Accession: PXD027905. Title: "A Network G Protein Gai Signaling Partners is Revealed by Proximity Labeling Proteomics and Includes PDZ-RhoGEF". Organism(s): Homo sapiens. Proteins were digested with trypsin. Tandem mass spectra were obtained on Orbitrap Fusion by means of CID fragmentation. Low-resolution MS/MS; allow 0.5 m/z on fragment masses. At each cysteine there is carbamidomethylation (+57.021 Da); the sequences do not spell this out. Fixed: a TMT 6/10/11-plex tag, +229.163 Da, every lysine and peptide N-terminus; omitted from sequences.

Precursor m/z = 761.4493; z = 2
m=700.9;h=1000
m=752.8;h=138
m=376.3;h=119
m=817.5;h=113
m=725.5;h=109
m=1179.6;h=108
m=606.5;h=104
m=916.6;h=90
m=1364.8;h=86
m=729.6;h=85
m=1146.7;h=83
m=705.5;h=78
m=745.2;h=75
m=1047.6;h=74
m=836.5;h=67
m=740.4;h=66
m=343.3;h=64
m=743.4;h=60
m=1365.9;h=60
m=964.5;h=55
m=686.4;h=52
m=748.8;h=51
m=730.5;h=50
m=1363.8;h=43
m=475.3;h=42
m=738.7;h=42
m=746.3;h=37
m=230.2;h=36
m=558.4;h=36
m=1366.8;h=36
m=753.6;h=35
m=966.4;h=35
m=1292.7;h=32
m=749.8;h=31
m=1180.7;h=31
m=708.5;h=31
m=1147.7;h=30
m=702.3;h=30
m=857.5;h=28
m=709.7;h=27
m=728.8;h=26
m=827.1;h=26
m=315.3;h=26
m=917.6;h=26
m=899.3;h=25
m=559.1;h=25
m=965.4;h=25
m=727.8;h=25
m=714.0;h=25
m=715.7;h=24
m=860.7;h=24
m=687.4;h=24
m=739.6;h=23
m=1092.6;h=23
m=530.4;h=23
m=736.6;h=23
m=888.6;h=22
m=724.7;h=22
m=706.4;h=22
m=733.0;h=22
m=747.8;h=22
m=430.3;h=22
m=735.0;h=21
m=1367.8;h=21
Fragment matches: 752.8: precursor-H2O++; 376.3: y1; 817.5: b5; 1179.6: y8; 606.5: y3; 916.6: b6; 1146.7: b8; 705.5: y4; 1047.6: b7; 836.5: y5; 343.3: b1; 964.5: y6; 686.4: b4; 475.3: y2; 558.4: b3; 1180.7: y8 isotope; 1147.7: b8 isotope; 315.3: a1; 917.6: b6 isotope; 965.4: y6 isotope; 687.4: b4 isotope; 1092.6: y7; 530.4: a3; 706.4: y4 isotope; 430.3: b2
Peptide: LSQQMVMVK
Confidence: 0.99
PTMs: only the fixed ones; Calculated mass: 1520.8824 Da; Precursor error: +1.1 ppm; Bond coverage: 8 of 8; From protein: Non-receptor tyrosine-protein kinase TYK2 (TYK2, P29597); Location: 250-258; Observed mass: 1520.884 Da; Order not fixed by the main ion series: none